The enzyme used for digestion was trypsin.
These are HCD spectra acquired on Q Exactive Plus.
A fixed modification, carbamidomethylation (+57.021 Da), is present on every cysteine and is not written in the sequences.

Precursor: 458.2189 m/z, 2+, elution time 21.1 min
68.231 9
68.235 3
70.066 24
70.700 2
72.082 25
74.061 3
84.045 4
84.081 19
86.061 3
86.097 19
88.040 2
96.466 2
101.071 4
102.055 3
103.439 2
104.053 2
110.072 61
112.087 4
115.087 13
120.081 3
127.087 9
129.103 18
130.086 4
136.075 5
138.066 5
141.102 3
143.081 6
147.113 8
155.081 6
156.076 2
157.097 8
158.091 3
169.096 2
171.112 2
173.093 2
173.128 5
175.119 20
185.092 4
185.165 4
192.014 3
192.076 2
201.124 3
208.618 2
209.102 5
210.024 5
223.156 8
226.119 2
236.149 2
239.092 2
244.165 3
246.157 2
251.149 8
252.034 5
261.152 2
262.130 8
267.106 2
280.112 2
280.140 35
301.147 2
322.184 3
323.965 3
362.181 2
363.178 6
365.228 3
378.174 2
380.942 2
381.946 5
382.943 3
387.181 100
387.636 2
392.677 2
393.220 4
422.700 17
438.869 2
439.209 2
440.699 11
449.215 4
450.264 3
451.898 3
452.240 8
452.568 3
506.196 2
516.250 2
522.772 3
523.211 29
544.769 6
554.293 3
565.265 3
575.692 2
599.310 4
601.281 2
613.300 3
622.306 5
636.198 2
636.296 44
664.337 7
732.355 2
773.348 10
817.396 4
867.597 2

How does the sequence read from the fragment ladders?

Given a precursor m/z of 458.2189 and a charge of 2+, the neutral mass equals 914.423 Da.

Reading the y ions from the C-terminus, with water plus a proton (19.018) as the start:
y1 175.119: +156.101 = R
y3 363.178: +188.059 = tentatively G + M, order unknown
y4 523.211: +160.033 = C(+57.02)
y5 636.296: +113.085 = L/I
y6 773.348: +137.052 = H
From the last y ion to the intact peptide (MH+): 142.08 = maybe A + A

We read the b series from the N-terminus, starting from a proton (1.007):
b2 143.081: +142.074 = maybe A + A
b3 280.140: +137.059 = H
b4 393.220: +113.080 = L/I

Partial sequence: {142.074}HLC{188.059}R. I and L are not distinguished.

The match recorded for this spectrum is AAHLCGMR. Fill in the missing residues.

AA weighs 142.074, for the gap of 142.074.
GM weighs 188.062, for the gap of 188.059.
Total: 914.421 Da calculated, 914.423 Da from the precursor.

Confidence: 99%
Peak assignments: immonium L/I 86.097 | immonium M 104.053 | immonium H 110.072 | immonium R-NH3 112.087 | a2 115.087 | b2 143.081 | y1-NH3 158.091 | y1 175.119 | AH internal 209.102 | HL-CO internal 223.156 | HL internal 251.149 | b3-H2O 262.130 | b3 280.140 | AHL internal 322.184 | y3 363.178 | a4 365.228 | y6²⁺ 387.181 | b4 393.220 | y7²⁺ 422.700 | parent-H2O²⁺ 449.215 | y4 523.211 | y5 636.296 | y6 773.348